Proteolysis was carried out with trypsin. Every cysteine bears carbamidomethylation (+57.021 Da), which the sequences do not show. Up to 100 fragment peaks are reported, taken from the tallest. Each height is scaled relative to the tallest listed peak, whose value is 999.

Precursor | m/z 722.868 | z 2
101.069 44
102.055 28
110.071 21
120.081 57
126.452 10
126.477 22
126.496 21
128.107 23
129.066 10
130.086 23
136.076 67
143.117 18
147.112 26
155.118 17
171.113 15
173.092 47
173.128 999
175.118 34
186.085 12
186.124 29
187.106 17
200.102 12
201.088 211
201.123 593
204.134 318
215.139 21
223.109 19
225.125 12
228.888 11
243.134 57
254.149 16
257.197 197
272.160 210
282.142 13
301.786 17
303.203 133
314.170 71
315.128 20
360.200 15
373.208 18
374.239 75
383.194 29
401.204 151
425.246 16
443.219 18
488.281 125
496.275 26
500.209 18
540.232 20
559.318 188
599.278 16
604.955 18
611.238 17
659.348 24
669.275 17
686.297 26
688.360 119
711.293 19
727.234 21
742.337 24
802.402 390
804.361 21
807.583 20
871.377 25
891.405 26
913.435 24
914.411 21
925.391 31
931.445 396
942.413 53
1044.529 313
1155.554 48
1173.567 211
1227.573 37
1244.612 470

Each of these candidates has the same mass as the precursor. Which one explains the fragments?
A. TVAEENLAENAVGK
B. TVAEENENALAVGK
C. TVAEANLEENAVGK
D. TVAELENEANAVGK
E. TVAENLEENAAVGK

Which one? D, TVAELENEANAVGK. Matched b and y ions stand at 12 for A, 10 for B, 11 for C, 15 for D and 12 for E.

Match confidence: 99%
Peak annotations: 173.128 -> a2 | 201.123 -> b2 | 1244.612 -> y12 | 931.445 -> y9 | 802.402 -> y8 | 204.134 -> y2 | 1044.529 -> y10 | 201.088 -> AE internal | 1173.567 -> y11 | 272.160 -> b3 | 559.318 -> y6 | 401.204 -> b4 | 303.203 -> y3 | 488.281 -> y5 | 688.360 -> y7 | 374.239 -> y4 | 314.170 -> AEL internal | 243.134 -> EL internal | 1155.554 -> y11-H2O | 173.092 -> AE-CO internal | 1227.573 -> y12-NH3 | 186.124 -> y2-H2O | 383.194 -> b4-H2O | 102.055 -> imm. E | 147.112 -> y1 | 496.275 -> b5-H2O | 913.435 -> y9-H2O | 130.086 -> y1-NH3 | 914.411 -> y9-NH3 | 215.139 -> EL-CO internal | 315.128 -> NEA internal | 373.208 -> a4 | 143.117 -> VA-CO internal | 187.106 -> y2-NH3 | 254.149 -> b3-H2O | 171.113 -> VA internal | 225.125 -> EL-H2O internal | 186.085 -> AN internal